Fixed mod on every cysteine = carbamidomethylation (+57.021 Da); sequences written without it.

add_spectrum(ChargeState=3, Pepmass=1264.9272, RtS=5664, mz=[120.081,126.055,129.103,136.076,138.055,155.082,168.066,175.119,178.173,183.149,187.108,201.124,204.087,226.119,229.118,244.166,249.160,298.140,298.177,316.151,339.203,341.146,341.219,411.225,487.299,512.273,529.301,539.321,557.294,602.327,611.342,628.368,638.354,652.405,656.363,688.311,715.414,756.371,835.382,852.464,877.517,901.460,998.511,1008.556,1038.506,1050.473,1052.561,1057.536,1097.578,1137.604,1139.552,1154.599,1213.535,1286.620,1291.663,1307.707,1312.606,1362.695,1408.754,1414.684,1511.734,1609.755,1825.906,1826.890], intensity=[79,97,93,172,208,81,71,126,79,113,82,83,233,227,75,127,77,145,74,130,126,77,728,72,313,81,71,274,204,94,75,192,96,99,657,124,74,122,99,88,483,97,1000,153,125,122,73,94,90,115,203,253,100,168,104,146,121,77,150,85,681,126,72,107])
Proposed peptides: {"IYEGQVEVNGGEYNVESIDGQPGAFTCYLDAGLAR as its M+1 isotope": "90%"}
Chemical formula: C165H247N43O58S
Theoretical neutral mass: 3790.7421 Da
Share of listed intensity explained: 26%
Order not shown by the fragments: I1-Q21, G23-A24, C27-Y28, A31-A34
Peak labels:
175.119	y1 +R
487.299	y5
602.327	y6 +D
715.414	y7 +L
1038.506	y9 +CY
1139.552	y10 +T
1286.620	y11 +F
1414.684	y13 +GA
1511.734	y14 +P
756.371	y14^2
249.160	a2
226.119	int PGA
298.140	int VES-18
316.151	int VES
120.081	immonium F
136.076	immonium Y
Probable second peptide in the scan: KAEEVVPPAMYQFSQYVCQQTGLEMPQLPTPPK (3+, m/z 1264.63): y2 244.166, y3 341.219, y5 539.321, b5 557.294, y6 652.405, b6 656.363, y8 877.517, y9 1008.556, y10 1137.604, y12 1307.707, y13 1408.754

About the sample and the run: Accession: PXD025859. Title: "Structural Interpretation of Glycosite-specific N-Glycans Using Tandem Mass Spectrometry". Proteins reduced (DTT), alkylated (iodoacetamide), trypsin digested twice, desalted on C18/HLB; intact glycopeptides enriched by Oasis MAX and/or ZIC-HILIC in different orders; some treated with exoglycosidases; LC-MS/MS on Orbitrap Fusion Lumos with stepped collision energy. Peptides were produced with trypsin as the protease. Spectra were acquired by HCD fragmentation; the instrument was Orbitrap Fusion Lumos.